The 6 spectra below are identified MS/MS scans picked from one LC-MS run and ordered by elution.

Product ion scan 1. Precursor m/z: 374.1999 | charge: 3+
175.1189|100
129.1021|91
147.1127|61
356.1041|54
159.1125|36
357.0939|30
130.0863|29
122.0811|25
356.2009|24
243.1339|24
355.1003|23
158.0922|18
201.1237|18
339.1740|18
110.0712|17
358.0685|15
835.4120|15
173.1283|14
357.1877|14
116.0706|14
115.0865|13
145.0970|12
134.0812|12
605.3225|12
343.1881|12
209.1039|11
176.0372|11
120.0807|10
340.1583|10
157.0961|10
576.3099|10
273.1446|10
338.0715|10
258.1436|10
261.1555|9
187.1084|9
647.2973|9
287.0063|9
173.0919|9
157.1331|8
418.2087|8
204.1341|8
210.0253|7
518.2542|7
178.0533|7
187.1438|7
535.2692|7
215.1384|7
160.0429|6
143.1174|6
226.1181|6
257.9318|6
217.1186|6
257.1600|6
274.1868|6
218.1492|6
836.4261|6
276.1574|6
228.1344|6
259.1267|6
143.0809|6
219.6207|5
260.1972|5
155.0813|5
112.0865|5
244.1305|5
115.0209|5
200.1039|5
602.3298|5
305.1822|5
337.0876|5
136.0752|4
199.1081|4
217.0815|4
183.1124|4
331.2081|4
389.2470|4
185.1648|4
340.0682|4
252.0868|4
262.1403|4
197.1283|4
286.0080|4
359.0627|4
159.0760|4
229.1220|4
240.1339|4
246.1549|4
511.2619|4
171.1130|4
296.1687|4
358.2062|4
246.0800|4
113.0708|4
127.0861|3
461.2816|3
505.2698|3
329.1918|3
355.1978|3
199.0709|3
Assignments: [(129.1021, "y1-H2O"), (130.0863, "y1-NH3"), (147.1127, "y1"), (159.1125, "a2"), (187.1084, "b2"), (204.1341, "y2"), (209.1039, "y4-NH3^2"), (305.1822, "y3"), (418.2087, "y8^2"), (511.2619, "y10^2"), (518.2542, "y5-NH3"), (535.2692, "y5"), (835.4120, "y8")]
Interpretation: VSVGDKTETGK
Conf.: 99%
Molecular formula: C46H81N13O19
Cleavages seen: 7 of 10
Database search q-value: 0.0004
Precursor neutral mass: 1119.578 Da
Order taken from the database: G4-K6, T7-E8

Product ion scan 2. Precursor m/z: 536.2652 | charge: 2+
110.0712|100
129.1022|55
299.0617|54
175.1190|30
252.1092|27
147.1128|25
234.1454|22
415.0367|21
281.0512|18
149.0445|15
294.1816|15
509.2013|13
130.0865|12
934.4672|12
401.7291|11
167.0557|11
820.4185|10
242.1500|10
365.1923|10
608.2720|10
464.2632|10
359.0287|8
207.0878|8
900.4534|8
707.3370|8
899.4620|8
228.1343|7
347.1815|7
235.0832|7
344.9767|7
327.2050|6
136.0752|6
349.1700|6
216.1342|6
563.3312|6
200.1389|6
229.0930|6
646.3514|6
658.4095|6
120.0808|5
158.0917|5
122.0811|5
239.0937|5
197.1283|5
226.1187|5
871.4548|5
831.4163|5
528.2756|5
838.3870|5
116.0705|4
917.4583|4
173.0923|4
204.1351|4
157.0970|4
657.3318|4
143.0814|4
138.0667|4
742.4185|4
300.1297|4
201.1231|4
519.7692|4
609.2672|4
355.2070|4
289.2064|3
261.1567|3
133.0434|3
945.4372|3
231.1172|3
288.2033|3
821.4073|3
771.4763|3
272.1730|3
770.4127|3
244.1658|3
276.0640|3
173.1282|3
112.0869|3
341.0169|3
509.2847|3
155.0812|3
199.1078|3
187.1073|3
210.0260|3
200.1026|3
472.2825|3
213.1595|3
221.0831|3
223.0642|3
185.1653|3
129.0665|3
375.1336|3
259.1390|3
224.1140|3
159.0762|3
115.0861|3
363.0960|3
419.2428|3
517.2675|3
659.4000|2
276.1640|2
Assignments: [(110.0712, "H immonium"), (129.1022, "y1-H2O"), (130.0865, "y1-NH3"), (133.0434, "C(cam) immonium"), (147.1128, "y1"), (216.1342, "y2-H2O"), (224.1140, "a2"), (234.1454, "y2"), (235.0832, "b2-NH3"), (252.1092, "b2"), (327.2050, "internal-NIV"), (347.1815, "b3-H2O"), (349.1700, "y3"), (363.0960, "internal-C[Carbamidomethyl]DS"), (365.1923, "b3"), (375.1336, "internal-VC[Carbamidomethyl]D"), (464.2632, "b4"), (509.2013, "y4"), (563.3312, "b5"), (608.2720, "y5"), (707.3370, "y6"), (820.4185, "y7"), (838.3870, "b7"), (934.4672, "y8")]
Interpretation: HNIVVC[Carbamidomethyl]DSK
Conf.: 99%
Molecular formula: C44H74N14O15S
Cleavages seen: 8 of 8
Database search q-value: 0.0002
Precursor neutral mass: 1070.516 Da
Order taken from the database: none

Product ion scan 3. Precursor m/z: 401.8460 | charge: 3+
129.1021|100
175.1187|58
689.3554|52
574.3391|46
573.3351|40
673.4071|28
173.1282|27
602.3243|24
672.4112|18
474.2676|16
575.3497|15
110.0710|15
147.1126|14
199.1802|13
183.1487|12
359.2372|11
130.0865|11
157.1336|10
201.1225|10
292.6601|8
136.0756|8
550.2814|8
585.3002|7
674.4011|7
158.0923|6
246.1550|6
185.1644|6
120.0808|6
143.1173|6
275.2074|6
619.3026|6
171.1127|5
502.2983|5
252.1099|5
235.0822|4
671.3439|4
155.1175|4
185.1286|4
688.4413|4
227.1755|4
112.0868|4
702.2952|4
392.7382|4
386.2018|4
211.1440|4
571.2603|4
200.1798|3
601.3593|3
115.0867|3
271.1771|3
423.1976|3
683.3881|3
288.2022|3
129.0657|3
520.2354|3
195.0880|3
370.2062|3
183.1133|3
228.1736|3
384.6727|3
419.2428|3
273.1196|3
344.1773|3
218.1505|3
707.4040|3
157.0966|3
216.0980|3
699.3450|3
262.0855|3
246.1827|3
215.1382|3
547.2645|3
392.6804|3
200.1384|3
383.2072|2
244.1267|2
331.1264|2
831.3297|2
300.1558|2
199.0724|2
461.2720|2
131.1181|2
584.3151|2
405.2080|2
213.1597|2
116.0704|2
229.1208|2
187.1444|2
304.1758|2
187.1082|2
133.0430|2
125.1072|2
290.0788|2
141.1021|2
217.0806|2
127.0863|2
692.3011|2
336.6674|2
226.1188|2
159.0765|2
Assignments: [(110.0710, "H immonium"), (112.0868, "R-NH3 immonium"), (133.0430, "C(cam) immonium"), (158.0923, "y1-NH3"), (175.1187, "y1"), (185.1644, "a2"), (213.1597, "b2"), (273.1196, "y2-NH3"), (331.1264, "y8^3"), (571.2603, "y5"), (702.2952, "y6"), (831.3297, "y7")]
Interpretation: VLC[Carbamidomethyl]EMGHSDR
Conf.: 90%
Molecular formula: C47H78N16O17S2
Cleavages seen: 5 of 9
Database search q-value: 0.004
Precursor neutral mass: 1202.516 Da
Order taken from the database: V1-L2, G6-D9

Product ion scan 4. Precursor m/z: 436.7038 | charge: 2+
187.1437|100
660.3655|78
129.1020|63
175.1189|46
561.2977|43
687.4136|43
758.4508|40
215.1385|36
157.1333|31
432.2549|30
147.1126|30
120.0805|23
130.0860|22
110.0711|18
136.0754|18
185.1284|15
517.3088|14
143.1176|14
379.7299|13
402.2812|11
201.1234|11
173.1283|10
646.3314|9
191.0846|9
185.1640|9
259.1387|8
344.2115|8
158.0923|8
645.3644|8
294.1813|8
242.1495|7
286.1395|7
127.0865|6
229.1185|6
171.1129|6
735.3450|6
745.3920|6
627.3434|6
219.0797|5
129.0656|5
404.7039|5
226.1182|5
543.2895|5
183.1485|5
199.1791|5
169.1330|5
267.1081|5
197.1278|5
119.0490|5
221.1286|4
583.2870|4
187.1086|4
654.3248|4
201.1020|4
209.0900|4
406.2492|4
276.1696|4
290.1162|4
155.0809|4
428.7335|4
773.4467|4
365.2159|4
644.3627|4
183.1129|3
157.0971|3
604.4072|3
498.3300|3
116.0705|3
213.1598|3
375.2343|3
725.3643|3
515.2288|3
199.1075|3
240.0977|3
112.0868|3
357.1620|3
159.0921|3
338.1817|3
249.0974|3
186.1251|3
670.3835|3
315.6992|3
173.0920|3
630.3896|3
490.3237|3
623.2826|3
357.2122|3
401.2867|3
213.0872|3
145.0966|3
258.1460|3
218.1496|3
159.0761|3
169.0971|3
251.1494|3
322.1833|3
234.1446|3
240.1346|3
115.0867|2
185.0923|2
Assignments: [(120.0805, "F immonium"), (129.1020, "y1-H2O"), (130.0860, "y1-NH3"), (147.1126, "y1"), (155.0809, "b2-CH4SO"), (191.0846, "a2"), (219.0797, "b2"), (226.1182, "b3-CH4SO"), (276.1696, "y2-H2O"), (290.1162, "b3"), (294.1813, "y2"), (365.2159, "y3"), (404.7039, "prec-CH4SO^2"), (515.2288, "b6-CH4SO"), (583.2870, "y5"), (654.3248, "y6"), (725.3643, "y7")]
Interpretation: M[Oxidation]AASMAFK
Conf.: 90%
Molecular formula: C37H61N9O11S2
Cleavages seen: 6 of 7
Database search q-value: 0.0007
Precursor neutral mass: 871.393 Da
Order taken from the database: S4-M5

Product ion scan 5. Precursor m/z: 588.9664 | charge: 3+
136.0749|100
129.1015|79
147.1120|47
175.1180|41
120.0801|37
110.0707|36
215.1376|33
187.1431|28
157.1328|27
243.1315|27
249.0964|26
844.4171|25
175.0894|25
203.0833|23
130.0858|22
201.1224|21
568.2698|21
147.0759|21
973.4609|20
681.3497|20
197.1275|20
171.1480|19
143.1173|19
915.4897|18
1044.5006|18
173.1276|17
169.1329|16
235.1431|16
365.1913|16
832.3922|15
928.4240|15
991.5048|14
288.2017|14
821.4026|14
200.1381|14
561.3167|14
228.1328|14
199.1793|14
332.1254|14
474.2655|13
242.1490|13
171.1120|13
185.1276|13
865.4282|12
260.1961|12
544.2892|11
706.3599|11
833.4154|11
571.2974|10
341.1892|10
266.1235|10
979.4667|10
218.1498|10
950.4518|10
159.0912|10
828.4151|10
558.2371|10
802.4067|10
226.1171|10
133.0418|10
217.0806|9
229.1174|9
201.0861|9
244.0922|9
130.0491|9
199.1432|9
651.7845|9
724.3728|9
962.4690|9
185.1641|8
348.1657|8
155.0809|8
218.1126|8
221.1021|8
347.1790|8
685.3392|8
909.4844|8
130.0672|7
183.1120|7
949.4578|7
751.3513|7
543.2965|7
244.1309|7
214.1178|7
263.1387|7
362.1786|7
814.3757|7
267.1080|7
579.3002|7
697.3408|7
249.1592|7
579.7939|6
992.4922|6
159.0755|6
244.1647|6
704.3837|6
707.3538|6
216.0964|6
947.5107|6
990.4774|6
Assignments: [(110.0707, "H immonium"), (129.1015, "y1-H2O"), (130.0858, "y1-NH3"), (136.0749, "Y immonium"), (147.1120, "y1"), (249.0964, "b2-NH3"), (266.1235, "b2"), (341.1892, "y3"), (347.1790, "b3-H2O"), (348.1657, "b3-NH3"), (365.1913, "b3"), (543.2965, "b5-H2O"), (544.2892, "b5-NH3"), (561.3167, "b5"), (571.2974, "y5"), (685.3392, "y6"), (706.3599, "b6-H2O"), (707.3538, "b6-NH3"), (724.3728, "b6"), (814.3757, "y7"), (928.4240, "y8")]
Interpretation: QHVPVYINENMVGHK
Conf.: 99%
Molecular formula: C78H121N23O22S
Cleavages seen: 10 of 14
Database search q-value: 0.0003
Precursor neutral mass: 1763.877 Da
Order taken from the database: Q1-H2, P4-V5, M11-V12, G13-H14

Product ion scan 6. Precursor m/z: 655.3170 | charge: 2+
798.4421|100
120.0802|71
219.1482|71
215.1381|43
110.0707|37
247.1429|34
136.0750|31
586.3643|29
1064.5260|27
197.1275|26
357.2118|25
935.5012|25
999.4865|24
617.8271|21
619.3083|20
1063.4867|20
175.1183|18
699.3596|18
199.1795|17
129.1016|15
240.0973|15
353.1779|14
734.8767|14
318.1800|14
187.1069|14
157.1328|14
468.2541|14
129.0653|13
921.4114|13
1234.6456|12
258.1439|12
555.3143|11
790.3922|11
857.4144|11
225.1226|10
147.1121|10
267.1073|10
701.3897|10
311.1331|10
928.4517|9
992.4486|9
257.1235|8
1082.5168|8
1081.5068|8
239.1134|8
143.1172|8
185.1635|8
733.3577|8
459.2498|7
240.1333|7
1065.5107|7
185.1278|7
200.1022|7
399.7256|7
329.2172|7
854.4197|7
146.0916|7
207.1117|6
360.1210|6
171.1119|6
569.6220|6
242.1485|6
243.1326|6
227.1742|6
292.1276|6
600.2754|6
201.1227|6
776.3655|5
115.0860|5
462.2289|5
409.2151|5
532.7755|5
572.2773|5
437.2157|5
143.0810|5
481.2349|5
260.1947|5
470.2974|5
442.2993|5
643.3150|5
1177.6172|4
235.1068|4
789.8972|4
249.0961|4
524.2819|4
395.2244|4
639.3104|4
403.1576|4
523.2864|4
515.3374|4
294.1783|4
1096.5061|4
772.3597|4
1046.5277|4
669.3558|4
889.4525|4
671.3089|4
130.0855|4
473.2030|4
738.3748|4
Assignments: [(120.0802, "F immonium"), (129.1016, "y1-H2O"), (130.0855, "y1-NH3"), (147.1121, "y1"), (200.1022, "internal-AAG"), (219.1482, "a2"), (242.1485, "internal-VAA"), (247.1429, "b2"), (260.1947, "y2"), (318.1800, "b3"), (357.2118, "y3-H2O"), (360.1210, "internal-PM[Oxidation]D"), (473.2030, "internal-PM[Oxidation]DL"), (555.3143, "y5-CH4SO"), (619.3083, "y5"), (669.3558, "y6-CH4SO"), (733.3577, "y6"), (857.4144, "y8-CH4SO"), (921.4114, "y8"), (928.4517, "y9-CH4SO"), (992.4486, "y9"), (999.4865, "y10-CH4SO"), (1063.4867, "y10")]
Interpretation: FVAAGMNPM[Oxidation]DLK
Conf.: 99%
Molecular formula: C57H92N14O17S2
Cleavages seen: 7 of 11
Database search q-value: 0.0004
Precursor neutral mass: 1308.619 Da
Order taken from the database: F1-V2, G5-M6, P8-D10

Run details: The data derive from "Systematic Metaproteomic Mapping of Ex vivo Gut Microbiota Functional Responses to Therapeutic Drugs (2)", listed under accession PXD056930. Experimental condition: organism: human gut metagenome; material: feces (ex vivo cultured gut microbiota). Protein cleavage by trypsin. Acquisition details: instrument Orbitrap Exploris 480, fragmentation HCD.